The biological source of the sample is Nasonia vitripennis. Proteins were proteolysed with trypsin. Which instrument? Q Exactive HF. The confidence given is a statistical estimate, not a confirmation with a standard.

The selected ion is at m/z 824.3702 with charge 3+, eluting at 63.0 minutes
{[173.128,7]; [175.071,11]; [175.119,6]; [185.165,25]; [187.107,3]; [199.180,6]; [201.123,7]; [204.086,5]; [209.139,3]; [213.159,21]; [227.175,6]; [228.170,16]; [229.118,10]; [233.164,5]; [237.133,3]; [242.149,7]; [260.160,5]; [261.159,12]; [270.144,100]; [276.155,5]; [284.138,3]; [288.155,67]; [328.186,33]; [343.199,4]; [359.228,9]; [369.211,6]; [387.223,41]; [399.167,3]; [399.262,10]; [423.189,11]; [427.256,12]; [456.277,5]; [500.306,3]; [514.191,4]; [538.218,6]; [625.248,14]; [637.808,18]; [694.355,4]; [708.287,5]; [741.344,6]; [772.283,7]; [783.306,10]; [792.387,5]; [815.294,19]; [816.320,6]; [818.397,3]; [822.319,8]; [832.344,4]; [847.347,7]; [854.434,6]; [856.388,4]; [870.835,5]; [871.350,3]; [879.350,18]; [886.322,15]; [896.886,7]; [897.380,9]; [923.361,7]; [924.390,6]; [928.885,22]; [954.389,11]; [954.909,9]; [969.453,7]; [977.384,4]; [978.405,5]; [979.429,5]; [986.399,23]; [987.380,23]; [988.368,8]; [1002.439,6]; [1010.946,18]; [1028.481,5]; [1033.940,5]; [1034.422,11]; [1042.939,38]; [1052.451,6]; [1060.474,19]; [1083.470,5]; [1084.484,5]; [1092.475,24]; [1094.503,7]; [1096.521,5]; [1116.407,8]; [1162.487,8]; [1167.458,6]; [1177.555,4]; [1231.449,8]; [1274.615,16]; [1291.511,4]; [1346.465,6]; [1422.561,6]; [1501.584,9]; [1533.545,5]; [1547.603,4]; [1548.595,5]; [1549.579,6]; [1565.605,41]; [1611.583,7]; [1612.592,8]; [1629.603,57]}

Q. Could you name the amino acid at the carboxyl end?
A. Lysine, symbol K.

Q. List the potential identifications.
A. SSIVIDVKPWDDETNM(ox)SDM(ox)EK, probability 0.99

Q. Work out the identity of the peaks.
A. internal SI-CO 173.128, b2+ 175.071, internal IV-CO 185.165, internal SI 201.123, internal IV 213.159, internal VK 228.170, internal ID 229.118, a3+ 260.160, b3-H2O+ 270.144, y2+ 276.155, internal PW 284.138, b3+ 288.155, internal VID 328.186, internal DVK 343.199, a4+ 359.228, b4-H2O+ 369.211, b4+ 387.223, internal PWD 399.167, y3+ 423.189, internal VIDV 427.256, internal IDVK 456.277, b5+ 500.306, internal PWDD 514.191, y4+ 538.218, y5+ 625.248, y6-CH4SO+ 708.287, y6+ 772.283, y14-CH4SO++ 847.347, y14-NH3++ 870.835, y14++ 879.350, y7+ 886.322, y15-CH4SO++ 896.886, y15-CH4SO++ isotope 897.380, y15++ 928.885, y16-H2O++ 977.384, y16++ 986.399, y8+ 987.380, y17-CH4SO++ 1010.946, y17-H2O++ 1033.940, y17-NH3++ 1034.422, y17++ 1042.939, y18-CH4SO++ 1060.474, y18-H2O++ 1083.470, y18++ 1092.475, y9+ 1116.407, y10+ 1231.449, y11+ 1346.465, y13-CH4SO+ 1565.605, y13-H2O+ 1611.583, y13-H2O+ isotope 1612.592, y13+ 1629.603

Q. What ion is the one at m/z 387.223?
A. The ion at m/z 387.223 is b4+, corresponding to the first 4 residues (SSIV), charge 1+.

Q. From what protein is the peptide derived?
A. Elongation factor 1-beta (A0A7M7G5E6), residues 133 to 153.